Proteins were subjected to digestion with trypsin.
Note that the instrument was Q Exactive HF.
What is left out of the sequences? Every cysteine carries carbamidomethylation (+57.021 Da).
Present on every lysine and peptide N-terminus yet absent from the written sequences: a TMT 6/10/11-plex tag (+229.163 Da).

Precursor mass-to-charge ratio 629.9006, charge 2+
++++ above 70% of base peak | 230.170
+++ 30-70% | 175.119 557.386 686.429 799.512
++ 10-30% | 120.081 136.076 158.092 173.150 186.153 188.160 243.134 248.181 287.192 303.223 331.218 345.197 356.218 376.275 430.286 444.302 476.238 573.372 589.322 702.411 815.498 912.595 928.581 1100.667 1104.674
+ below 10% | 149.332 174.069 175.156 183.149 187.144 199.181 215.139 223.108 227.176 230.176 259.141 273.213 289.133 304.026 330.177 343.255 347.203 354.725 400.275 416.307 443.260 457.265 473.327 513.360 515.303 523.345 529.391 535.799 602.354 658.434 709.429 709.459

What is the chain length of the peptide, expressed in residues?
A total of 9 residues.

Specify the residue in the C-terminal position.
The residue is arginine (R).

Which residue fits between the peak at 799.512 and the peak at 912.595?
The separation is 113.083, consistent with leucine or isoleucine (L/I) at residue mass 113.084.

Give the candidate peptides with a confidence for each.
{"TLIEILATR": "99%"}

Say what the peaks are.
158.09  y1-NH3
175.12  y1
199.18  int. LI-CO
215.14  int. IE-CO
227.18  int. LI
230.17  intact tag
243.13  int. IE
259.14  y2-NH3
287.19  y5 2+
303.22  a1
330.18  y3-NH3
331.22  b1
347.20  y3
356.22  int. LIE
416.31  a2
443.26  y4-NH3
444.30  b2
529.39  a3
557.39  b3
573.37  y5
658.43  a4
686.43  b4
702.41  y6
799.51  b5
815.50  y7
912.60  b6
928.58  y8